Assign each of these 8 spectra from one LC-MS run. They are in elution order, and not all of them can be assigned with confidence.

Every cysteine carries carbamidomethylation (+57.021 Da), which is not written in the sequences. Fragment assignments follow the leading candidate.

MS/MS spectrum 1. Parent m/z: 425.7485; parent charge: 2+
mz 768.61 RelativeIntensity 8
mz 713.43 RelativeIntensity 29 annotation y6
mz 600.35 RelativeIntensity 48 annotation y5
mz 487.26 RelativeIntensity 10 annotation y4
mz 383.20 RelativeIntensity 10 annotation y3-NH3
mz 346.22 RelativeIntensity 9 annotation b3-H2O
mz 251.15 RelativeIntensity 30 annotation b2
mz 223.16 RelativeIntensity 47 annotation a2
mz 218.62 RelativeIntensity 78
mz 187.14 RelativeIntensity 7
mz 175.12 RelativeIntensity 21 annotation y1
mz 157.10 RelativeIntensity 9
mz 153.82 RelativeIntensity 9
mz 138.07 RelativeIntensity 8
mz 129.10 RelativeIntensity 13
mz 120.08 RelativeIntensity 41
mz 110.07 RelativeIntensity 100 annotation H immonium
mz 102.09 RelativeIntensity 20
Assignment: HLLSPQR, 99%
Modified residues: none
Bond coverage: 4 of 6
Stretches of unproven order: S4-Q6

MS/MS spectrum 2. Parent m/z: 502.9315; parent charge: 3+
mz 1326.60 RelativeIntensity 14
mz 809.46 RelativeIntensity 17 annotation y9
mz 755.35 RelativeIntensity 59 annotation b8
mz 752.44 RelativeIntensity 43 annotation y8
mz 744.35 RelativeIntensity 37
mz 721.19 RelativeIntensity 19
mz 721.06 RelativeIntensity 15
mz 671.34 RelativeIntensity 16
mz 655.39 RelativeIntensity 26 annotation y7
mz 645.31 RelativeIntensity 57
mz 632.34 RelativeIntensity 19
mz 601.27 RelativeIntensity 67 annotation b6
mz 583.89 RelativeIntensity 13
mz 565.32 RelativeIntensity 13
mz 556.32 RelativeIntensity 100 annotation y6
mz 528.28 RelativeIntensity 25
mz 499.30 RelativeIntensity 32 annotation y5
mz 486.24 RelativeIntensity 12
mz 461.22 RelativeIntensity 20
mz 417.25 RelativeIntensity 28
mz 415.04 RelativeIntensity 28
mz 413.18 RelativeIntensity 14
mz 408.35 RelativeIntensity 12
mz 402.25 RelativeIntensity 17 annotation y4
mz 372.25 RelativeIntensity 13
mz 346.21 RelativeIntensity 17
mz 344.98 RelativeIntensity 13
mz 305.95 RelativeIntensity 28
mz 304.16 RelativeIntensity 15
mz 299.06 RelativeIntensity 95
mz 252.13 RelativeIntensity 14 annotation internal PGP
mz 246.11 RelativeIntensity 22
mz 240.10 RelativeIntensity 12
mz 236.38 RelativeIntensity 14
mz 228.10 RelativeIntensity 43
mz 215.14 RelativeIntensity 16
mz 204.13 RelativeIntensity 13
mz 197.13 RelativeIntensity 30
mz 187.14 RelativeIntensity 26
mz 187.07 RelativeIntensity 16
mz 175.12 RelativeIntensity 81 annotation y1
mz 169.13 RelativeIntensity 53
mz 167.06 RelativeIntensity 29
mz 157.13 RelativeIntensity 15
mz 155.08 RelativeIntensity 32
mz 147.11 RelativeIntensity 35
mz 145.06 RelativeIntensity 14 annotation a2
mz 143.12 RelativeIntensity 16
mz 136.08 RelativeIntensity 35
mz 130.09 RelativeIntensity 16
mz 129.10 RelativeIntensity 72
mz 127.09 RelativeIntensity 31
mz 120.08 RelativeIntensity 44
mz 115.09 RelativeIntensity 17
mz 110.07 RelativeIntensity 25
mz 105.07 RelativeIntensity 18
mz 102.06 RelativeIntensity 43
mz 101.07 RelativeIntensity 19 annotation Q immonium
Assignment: DGRSGQPGPVGPAGVR, 99%
Modified residues: none
Bond coverage: 8 of 15
Stretches of unproven order: D1-Q6, A13-V15

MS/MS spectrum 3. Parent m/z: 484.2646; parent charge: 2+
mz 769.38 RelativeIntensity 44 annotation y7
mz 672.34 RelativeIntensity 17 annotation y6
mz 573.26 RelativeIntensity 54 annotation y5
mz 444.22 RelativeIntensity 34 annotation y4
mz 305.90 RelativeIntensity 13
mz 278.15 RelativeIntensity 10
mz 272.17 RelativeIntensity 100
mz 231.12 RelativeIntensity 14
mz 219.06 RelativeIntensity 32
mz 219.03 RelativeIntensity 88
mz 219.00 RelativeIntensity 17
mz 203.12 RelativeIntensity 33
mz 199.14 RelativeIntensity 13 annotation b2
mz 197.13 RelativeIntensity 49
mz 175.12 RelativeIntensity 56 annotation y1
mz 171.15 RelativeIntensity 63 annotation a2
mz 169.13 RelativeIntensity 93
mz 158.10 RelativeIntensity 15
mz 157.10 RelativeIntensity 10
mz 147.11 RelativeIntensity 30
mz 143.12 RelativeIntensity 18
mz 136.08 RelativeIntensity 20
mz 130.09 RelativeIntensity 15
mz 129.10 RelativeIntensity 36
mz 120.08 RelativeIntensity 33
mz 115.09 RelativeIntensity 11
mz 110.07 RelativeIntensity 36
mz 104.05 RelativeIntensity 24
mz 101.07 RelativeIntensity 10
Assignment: VVPVEGPDR, 99%
Modified residues: none
Bond coverage: 5 of 8
Stretches of unproven order: G6-D8

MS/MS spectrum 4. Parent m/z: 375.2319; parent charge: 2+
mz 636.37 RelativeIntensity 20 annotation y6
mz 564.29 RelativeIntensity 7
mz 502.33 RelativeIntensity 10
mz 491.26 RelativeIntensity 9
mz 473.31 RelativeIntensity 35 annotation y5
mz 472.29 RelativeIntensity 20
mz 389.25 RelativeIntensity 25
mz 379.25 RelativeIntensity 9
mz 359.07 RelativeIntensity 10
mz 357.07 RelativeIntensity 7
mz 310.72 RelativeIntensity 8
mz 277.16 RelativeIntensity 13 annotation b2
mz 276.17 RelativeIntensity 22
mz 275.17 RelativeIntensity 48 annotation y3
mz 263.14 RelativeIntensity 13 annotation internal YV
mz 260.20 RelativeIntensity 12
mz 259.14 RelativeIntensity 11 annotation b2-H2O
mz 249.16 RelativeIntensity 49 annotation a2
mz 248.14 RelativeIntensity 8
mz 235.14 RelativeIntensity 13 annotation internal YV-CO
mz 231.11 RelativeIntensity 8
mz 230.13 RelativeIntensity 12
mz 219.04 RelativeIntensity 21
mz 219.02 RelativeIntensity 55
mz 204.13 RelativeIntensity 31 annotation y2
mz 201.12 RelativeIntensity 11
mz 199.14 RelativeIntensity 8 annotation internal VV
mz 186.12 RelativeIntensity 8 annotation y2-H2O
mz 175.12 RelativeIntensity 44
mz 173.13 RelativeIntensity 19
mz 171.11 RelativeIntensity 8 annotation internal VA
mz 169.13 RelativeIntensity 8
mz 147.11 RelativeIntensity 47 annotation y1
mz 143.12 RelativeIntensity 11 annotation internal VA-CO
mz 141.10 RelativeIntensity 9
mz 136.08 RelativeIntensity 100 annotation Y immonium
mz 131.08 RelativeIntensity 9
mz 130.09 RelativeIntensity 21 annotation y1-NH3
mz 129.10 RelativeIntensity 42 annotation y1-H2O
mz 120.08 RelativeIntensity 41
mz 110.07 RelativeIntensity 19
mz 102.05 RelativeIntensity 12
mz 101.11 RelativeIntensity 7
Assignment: IYVVAGK, 99%
Modified residues: none
Bond coverage: 5 of 6
Stretches of unproven order: none

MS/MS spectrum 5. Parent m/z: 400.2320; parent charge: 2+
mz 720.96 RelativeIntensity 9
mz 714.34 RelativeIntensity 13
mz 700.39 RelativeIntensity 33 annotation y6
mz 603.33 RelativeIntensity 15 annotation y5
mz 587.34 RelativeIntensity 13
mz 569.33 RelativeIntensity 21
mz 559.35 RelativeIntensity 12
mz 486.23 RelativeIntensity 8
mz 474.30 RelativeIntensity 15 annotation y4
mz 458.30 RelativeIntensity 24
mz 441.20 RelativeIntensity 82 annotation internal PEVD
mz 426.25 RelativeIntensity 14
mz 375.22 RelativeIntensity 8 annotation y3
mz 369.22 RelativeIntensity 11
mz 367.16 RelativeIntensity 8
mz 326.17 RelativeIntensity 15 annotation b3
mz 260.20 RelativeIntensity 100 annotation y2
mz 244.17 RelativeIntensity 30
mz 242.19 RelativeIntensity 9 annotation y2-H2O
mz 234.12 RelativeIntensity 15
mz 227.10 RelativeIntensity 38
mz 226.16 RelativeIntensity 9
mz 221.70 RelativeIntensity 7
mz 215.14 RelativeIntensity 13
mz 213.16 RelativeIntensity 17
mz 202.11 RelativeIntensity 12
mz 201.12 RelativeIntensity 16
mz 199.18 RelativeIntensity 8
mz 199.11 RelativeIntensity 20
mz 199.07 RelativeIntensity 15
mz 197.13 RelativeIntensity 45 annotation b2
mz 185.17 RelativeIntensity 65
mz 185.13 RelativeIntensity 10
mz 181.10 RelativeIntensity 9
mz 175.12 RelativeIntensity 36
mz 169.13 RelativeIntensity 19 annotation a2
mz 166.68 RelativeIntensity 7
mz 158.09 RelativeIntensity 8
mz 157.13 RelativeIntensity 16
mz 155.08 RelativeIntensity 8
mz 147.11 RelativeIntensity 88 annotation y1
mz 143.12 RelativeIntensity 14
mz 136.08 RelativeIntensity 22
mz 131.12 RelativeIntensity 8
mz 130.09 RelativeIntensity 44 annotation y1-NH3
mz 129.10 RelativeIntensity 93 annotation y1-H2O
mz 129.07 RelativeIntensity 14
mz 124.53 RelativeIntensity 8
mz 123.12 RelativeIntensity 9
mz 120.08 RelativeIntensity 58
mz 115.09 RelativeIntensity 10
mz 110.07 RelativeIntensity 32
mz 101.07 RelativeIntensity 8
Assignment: VPEVDIK, 99%
Modified residues: none
Bond coverage: 6 of 6
Stretches of unproven order: none

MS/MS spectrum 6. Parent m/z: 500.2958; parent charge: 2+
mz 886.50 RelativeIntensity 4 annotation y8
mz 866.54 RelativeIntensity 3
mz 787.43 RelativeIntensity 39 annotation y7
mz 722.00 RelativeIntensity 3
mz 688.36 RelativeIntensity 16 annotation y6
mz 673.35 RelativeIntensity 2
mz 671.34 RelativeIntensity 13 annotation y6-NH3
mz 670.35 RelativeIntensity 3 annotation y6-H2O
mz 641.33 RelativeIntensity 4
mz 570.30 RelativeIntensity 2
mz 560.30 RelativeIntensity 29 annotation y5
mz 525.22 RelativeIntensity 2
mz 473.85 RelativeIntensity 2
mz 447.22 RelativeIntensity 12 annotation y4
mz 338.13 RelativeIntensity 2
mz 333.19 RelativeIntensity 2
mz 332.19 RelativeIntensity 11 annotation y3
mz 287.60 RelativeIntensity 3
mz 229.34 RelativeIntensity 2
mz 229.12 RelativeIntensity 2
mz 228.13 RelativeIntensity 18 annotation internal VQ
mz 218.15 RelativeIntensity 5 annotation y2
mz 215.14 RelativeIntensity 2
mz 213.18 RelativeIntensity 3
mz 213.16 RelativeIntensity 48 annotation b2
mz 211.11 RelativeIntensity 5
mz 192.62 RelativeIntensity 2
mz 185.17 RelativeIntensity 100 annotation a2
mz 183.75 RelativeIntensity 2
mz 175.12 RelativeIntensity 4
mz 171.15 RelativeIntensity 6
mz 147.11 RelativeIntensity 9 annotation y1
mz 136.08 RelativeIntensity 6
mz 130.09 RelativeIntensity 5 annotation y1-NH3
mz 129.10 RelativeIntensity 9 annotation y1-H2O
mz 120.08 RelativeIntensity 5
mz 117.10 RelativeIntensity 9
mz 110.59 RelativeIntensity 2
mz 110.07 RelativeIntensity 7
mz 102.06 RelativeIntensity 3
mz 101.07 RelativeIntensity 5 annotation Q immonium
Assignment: LVVQIDNAK, 99%
Modified residues: none
Bond coverage: 8 of 8
Stretches of unproven order: none

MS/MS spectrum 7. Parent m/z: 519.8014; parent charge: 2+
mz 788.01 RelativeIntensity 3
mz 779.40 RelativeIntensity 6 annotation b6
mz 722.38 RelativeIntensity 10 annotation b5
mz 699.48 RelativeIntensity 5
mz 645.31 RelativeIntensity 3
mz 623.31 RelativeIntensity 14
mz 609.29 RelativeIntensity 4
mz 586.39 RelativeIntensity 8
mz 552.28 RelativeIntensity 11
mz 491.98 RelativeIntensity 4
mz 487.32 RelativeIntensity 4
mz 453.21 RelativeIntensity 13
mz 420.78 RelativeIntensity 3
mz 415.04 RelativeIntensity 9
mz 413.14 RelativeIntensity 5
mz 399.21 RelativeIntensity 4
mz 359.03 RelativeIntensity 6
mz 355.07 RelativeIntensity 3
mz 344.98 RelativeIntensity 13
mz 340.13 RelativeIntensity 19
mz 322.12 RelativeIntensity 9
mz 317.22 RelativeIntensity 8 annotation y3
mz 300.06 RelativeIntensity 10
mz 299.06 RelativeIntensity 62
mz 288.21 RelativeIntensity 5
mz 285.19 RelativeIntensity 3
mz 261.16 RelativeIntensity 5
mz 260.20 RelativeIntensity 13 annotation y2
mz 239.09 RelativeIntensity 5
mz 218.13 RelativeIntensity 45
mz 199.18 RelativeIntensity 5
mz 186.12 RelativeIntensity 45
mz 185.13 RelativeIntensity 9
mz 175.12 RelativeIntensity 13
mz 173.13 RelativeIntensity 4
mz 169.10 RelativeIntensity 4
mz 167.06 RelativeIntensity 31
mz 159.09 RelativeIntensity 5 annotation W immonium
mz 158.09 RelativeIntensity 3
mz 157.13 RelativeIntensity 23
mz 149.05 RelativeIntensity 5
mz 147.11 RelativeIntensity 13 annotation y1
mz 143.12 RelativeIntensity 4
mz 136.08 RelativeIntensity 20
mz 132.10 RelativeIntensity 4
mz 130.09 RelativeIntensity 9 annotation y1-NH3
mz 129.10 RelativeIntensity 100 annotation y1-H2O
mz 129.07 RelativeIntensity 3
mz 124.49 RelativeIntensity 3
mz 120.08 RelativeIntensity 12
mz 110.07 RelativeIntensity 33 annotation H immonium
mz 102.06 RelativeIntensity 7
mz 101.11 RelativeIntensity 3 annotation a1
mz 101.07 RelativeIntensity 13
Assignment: KWHRNGIK, 90%
Modified residues: none
Bond coverage: 3 of 7
Stretches of unproven order: K1-N5

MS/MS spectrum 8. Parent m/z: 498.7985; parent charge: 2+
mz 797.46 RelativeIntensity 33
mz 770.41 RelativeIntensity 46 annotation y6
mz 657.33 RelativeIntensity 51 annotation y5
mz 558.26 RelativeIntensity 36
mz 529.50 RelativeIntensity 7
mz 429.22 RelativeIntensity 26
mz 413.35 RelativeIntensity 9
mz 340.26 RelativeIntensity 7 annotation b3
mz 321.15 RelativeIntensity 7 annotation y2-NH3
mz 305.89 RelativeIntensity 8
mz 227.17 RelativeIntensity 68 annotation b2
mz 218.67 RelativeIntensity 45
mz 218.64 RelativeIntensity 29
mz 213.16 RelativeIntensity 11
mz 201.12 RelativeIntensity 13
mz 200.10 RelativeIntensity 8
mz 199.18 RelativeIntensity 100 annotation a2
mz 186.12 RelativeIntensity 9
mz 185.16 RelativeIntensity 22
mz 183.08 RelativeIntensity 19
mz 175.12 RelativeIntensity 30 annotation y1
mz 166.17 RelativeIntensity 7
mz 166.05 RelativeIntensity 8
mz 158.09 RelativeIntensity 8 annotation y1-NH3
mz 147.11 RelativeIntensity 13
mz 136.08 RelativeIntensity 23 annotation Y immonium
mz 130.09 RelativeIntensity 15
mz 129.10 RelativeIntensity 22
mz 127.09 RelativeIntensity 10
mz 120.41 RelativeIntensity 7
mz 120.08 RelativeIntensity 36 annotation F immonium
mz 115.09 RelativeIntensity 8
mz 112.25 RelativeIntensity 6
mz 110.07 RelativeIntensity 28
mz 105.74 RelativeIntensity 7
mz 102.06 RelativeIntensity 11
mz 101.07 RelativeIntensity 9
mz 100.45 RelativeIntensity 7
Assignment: LILAFTYR, 80%

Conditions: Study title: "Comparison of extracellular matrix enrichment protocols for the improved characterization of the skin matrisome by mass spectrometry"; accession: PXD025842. Sample from Mus musculus. The study compares four protocols for enriching extracellular matrix proteins from mouse back skin (compartmental enrichment, chemical decellularization, enzymatic decellularization with phospholipase A2, and detergent solubility profiling) against total skin lysates. Each protocol yields several sequential extraction-buffer fractions plus an insoluble pellet, all analysed by proteomics. Three mice were processed in parallel with all protocols. Skin fractionated by sequential buffers; 10 µg soluble protein or 5 mg pellet reduced, alkylated, PNGase-F deglycosylated, Lys-C/trypsin digested, C18 desalted; LC-MS/MS on Q Exactive HF. Sample conditions: material: back skin; extract: enzymatic decellularization (phospholipase A2). Proteins were subjected to digestion with trypsin. Acquired on Q Exactive HF.